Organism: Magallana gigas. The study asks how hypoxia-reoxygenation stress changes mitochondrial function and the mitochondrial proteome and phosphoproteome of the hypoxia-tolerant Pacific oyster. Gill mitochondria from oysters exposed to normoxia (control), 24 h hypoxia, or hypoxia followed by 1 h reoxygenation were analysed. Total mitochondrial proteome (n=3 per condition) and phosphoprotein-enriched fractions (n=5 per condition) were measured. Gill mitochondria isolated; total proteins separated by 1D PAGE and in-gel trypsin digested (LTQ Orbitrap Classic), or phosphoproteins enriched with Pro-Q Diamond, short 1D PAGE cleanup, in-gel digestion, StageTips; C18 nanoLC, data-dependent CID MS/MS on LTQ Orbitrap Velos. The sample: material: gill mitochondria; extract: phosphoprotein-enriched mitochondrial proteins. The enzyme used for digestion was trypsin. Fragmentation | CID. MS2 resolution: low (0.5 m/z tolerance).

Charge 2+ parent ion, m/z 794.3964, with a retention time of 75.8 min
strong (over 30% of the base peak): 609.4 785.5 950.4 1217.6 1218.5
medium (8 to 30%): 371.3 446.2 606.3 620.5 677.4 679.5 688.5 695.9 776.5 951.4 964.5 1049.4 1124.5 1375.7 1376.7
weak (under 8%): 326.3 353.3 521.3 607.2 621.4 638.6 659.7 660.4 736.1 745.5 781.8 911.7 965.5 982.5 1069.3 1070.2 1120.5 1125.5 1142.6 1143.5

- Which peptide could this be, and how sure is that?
  1. VLGTPAVC[Propionamide]VAC[Carbamidomethyl]PSDK: 0.90

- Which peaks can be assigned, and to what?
  353.3: b4-H2O, 371.3: b4, 446.2: y4, 521.3: b6-H2O, 606.3: y5, 607.2: y5 13C, 609.4: y11^2, 620.5: b7-H2O, 621.4: b7-H2O 13C, 638.6: b7, 659.7: y12^2, 677.4: y6, 679.5: y13-H2O^2, 688.5: y13^2, 776.5: y7, 785.5: prec-H2O^2, 950.4: y8, 951.4: y8 13C, 964.5: b10-H2O, 982.5: b10, 1049.4: y9, 1120.5: y10, 1124.5: b11-H2O, 1125.5: b11-H2O 13C, 1142.6: b11, 1143.5: b11 13C, 1217.6: y11, 1218.5: y11 13C, 1375.7: y13, 1376.7: y13 13C

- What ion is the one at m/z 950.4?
  The ion at m/z 950.4 is y8, corresponding to the last 8 residues (CVACPSDK), charge 1+.

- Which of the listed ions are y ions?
  y4, y5, y6, y7, y8, y9, y10, y11, y12 and y13.

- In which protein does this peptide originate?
  Fibropellin-1 (A0A8W8JHD7), residues 3124 to 3138 (not unique: other genes encoding it, 1).